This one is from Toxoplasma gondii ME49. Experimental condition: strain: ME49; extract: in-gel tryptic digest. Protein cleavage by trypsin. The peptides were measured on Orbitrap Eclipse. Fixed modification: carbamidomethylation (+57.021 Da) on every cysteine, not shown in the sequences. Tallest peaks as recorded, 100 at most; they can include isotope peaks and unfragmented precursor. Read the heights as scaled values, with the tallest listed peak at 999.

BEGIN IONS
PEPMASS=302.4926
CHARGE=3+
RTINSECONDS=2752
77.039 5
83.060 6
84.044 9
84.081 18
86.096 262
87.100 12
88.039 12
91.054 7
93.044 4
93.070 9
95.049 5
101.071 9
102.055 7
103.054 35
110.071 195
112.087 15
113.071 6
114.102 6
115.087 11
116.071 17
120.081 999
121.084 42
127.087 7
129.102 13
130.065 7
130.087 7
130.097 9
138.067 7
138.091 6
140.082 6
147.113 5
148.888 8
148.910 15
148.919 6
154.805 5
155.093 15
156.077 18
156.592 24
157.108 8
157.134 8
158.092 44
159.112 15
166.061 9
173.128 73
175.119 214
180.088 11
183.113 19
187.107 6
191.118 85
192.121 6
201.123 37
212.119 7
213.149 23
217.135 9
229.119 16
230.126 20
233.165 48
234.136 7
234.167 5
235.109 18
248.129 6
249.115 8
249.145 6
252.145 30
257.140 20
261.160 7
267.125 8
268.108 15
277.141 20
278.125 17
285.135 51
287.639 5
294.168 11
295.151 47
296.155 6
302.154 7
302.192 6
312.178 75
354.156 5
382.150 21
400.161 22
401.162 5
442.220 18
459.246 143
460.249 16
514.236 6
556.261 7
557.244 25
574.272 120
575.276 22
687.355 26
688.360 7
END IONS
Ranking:
  AFLDFHR (0.99)
Modified residues: none | Molecular formula: C43H60N12O10 | Calculated monoisotopic mass: 904.4555 Da | Cleavages seen: 5 of 6 | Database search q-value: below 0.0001 | Neutral mass: 904.456 Da
Assignments: immonium L/I at 86.096, immonium L/I 13C at 87.100, immonium D at 88.039, immonium H at 110.071, immonium R-17 at 112.087, immonium F at 120.081, immonium F 13C at 121.084, y2^2 at 156.592, y1-18 at 157.108, y1-17 at 158.092, y1 at 175.119, a2 at 191.118, a2 13C at 192.121, internal LD-28 at 201.123, internal LD at 229.119, y3^2 at 230.126, internal FL-28 at 233.165, internal FL-28 13C at 234.167, internal FH-28 at 257.140, internal FL at 261.160, internal FH at 285.135, y4^2 at 287.639, y2-18 at 294.168, y2-17 at 295.151, y2-17 13C at 296.155, y2 at 312.178, internal DFH at 400.161, internal DFH 13C at 401.162, y3-17 at 442.220, y3 at 459.246, y3 13C at 460.249, y4-18 at 556.261, y4-17 at 557.244, y4 at 574.272, y4 13C at 575.276, y5 at 687.355, y5 13C at 688.360